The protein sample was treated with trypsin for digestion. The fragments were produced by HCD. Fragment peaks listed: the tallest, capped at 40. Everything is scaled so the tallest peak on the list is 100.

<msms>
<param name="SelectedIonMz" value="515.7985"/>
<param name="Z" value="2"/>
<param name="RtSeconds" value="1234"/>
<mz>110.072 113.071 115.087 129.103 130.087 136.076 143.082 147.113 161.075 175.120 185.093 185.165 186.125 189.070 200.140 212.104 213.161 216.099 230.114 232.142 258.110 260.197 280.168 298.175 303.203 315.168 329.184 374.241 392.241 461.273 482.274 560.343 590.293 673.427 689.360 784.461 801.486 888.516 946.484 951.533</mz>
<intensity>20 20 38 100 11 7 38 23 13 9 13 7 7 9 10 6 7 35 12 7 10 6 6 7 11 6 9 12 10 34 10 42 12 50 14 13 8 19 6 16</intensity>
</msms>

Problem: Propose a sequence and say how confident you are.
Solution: AASQLVSAGVK (confidence 99%)

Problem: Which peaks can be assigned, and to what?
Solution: y1 147.11, y3 303.20, y4 374.24, y5 461.27, y6 560.34, y7 673.43, y8 801.49, y9 888.52, b2 143.08, b3 230.11, y1-H2O 129.10, y1-NH3 130.09, y8-NH3 784.46, y8-H2O++ 392.24, b3-H2O 212.10, a2 115.09, internal-LV-CO 185.17, internal-LV 213.16, internal-SQ 216.10, internal-VSAG 315.17, internal-SQL 329.18